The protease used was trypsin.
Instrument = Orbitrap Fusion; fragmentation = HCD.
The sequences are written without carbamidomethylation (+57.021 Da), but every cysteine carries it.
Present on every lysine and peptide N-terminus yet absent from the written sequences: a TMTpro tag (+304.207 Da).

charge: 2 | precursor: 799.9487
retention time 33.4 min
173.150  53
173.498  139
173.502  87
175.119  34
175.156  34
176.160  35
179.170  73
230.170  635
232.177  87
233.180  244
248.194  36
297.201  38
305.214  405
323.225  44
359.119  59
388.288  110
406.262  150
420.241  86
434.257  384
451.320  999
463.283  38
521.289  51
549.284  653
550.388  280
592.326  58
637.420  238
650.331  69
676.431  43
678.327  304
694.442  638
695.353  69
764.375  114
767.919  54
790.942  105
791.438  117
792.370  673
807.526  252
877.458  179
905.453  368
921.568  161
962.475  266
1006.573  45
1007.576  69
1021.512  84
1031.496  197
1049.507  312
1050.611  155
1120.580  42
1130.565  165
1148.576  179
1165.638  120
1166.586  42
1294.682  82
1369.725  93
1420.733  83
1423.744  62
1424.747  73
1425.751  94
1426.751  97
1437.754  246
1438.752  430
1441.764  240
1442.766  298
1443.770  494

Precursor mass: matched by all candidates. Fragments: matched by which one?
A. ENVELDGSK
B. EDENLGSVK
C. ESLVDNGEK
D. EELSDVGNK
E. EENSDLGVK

B, EDENLGSVK. A count of matched b and y ions gives 4 for A, 16 for B, 5 for C, 4 for D and 7 for E.

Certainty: confident
Peak annotations:
* 305.214 = intact tag
* 359.119 = int. DEN
* 406.262 = a1
* 434.257 = b1
* 451.320 = y1
* 521.289 = a2
* 549.284 = b2
* 550.388 = y2
* 637.420 = y3
* 650.331 = a3
* 676.431 = y4-H2O
* 678.327 = b3
* 694.442 = y4
* 764.375 = a4
* 790.942 = precursor-H2O^2
* 791.438 = precursor-NH3^2
* 792.370 = b4
* 807.526 = y5
* 877.458 = a5
* 905.453 = b5
* 921.568 = y6
* 962.475 = b6
* 1021.512 = a7
* 1031.496 = b7-H2O
* 1049.507 = b7
* 1050.611 = y7
* 1120.580 = a8
* 1130.565 = b8-H2O
* 1148.576 = b8
* 1165.638 = y8